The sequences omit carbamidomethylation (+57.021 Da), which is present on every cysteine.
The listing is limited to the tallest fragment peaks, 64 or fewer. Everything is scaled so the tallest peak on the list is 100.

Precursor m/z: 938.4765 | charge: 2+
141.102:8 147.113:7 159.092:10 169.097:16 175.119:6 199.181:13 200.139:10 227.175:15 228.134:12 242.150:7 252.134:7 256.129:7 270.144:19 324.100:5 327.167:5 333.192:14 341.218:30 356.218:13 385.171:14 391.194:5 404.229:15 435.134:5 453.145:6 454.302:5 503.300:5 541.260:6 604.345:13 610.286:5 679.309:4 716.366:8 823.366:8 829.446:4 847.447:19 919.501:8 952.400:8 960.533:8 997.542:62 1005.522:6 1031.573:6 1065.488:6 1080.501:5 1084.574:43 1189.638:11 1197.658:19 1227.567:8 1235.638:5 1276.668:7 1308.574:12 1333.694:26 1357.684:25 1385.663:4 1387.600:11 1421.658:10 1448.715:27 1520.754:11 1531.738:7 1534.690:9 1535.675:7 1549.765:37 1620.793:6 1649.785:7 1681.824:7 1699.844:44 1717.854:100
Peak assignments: y9 = 997.542, y10 = 1084.574, y12 = 1357.684, y11 = 1197.658, b2 = 227.175, b3 = 356.218, a2 = 199.181, y13 = 1520.754, y6 = 716.366, internal-SPA = 256.129, y14 = 1649.785, y1 = 175.119, internal-EYC = 453.145, internal-EYC-H2O = 435.134, b5 = 679.309, y7 = 829.446
Proposed sequence: LIEYCLSPAINALQDR
Probability correct: 90%
Modified residues: only the fixed ones; Formula: C82H134N22O26S; Precursor error: -9.4 ppm; Cleavages seen: 9 of 15; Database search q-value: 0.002; Order not fixed by the main ion series: P8-A9, N11-D15

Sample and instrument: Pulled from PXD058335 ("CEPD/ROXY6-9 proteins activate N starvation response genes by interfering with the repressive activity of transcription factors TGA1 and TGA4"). Taxon: Arabidopsis thaliana. Sample conditions: strain: Col-0; material: root; treatment: biotin 150 µM, 1 h; extract: streptavidin pull-down of biotinylated proteins. Protease used: trypsin. Recorded on Q Exactive HF. Processing: isotope clusters collapsed and converted to charge 1; other peaks left as measured.